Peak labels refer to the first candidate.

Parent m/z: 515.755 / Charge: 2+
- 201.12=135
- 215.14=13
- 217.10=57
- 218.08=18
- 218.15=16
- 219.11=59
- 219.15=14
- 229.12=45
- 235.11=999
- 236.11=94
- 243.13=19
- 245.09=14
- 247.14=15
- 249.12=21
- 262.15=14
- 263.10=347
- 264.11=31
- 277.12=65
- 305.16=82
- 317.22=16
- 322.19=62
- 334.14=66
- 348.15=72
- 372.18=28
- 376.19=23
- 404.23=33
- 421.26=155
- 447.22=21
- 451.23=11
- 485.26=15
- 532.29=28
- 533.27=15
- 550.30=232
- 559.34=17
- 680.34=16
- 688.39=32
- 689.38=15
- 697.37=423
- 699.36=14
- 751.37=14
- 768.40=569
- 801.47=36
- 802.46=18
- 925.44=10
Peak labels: 322.19: y2; 421.26: y3; 550.30: y4; 697.37: y5; 768.40: y6; 263.10: b2; 334.14: b3; 305.16: y2-NH3; 404.23: y3-NH3; 532.29: y4-H2O; 533.27: y4-NH3; 680.34: y5-NH3; 751.37: y6-NH3; 376.19: y6-NH3^2+; 245.09: b2-H2O; 235.11: a2; 229.12: EV internal; 277.12: FE internal
Suggested sequence: DFAFEVFR (99%)
Mods: none
Monoisotopic mass: 1029.4920 Da
Explained intensity: 80%
Bonds covered: 5 of 7
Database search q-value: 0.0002
From protein: Alanine--glyoxylate aminotransferase 2, mitochondrial (Agxt2, Q64565)
Location: 493-500
Precursor neutral mass: 1029.495 Da
Termini: one end was not made by the enzyme

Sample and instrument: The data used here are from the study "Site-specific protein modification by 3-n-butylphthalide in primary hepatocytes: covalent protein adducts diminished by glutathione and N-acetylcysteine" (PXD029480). The sample originates from Rattus norvegicus. Enzyme: trypsin. Tandem mass spectra were obtained on Q Exactive HF-X.